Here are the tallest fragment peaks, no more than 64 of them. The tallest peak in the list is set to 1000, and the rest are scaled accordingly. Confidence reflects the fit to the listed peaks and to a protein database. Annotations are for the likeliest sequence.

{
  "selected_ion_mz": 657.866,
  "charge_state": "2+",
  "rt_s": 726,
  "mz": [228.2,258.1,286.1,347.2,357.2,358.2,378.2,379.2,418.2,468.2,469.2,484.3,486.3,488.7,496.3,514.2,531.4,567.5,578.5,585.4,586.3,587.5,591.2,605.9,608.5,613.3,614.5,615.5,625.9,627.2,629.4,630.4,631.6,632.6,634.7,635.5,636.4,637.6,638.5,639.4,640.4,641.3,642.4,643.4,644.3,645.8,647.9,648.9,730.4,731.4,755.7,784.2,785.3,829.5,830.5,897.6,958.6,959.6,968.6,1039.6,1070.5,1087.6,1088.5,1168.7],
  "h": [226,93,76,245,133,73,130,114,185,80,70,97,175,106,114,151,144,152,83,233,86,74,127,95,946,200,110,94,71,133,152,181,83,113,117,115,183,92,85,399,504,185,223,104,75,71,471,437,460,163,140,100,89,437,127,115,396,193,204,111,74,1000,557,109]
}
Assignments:
347.2: y3
418.2: y4
531.4: y5
730.4: y7
829.5: y8
958.6: y9
1087.6: y10
608.5: y11++
228.2: b2
357.2: b3
486.3: b4
585.4: b5
897.6: b8
968.6: b9
1039.6: b10
1168.7: b11
642.4: y6-NH3
1070.5: y10-NH3
468.2: b4-H2O
639.4: b6-NH3
586.3: b5 iso1
643.4: y6-NH3 iso1
731.4: y7 iso1
830.5: y8 iso1
959.6: y9 iso1
1088.5: y10 iso1
Putative peptide: VKEEVAQLAAEK
Probability correct: 0.99
Next best: none found
Share of listed intensity explained: 57%
Backbone bonds with an ion: 10 of 11
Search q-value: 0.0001
From protein: Transmembrane protein (Tb07.29K4.730, Q57VR0)
Position in protein: 110-121
Neutral mass: 1313.717 Da
Order not fixed by the main ion series: A6-Q7

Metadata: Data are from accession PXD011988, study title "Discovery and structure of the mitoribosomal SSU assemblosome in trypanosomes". Material from Trypanosoma brucei brucei TREU927 was analysed. Recorded for this sample: strain: TREU927; material: affinity-purified mitoribosomal small subunit assembly intermediate. The digestion used trypsin. Mass spectrometer: LTQ Orbitrap Elite. Fragment m/z values are accurate only to about 0.5.